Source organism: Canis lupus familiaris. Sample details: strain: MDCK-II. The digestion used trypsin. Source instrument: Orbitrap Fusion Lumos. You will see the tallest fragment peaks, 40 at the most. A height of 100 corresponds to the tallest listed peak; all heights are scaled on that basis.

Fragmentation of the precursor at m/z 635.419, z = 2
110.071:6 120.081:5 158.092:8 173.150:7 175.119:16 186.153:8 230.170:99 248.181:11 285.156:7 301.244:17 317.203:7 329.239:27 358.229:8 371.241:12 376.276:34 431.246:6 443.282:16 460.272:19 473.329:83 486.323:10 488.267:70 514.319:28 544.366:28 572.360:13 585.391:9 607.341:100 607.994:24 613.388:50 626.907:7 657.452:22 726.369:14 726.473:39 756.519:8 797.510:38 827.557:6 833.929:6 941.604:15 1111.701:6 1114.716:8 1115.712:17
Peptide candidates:
  (+229.16)-VNAVIAPK(+229.16), high
Modified residues: a TMT 6/10/11-plex tag on the N-terminus and a TMT 6/10/11-plex tag on K8
Molecular formula: C53[13C]8H106N12[15N]2O14
Monoisotopic mass: 1268.8222 Da
Share of listed intensity explained: 59%
Cleavages seen: 7 of 7
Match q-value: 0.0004
Interpreted peaks: 230.170 = tag ion, 473.329 = y2, 613.388 = b4, 726.473 = b5, 797.510 = b6, 376.276 = y1, 514.319 = b3, 544.366 = y3, 329.239 = b1, 657.452 = y4, 301.244 = a1, 443.282 = b2, 941.604 = y7, 486.323 = a3, 585.391 = a4, 756.519 = y5, 626.907 = prec-NH3++, 285.156 = internal-NAV, 827.557 = y6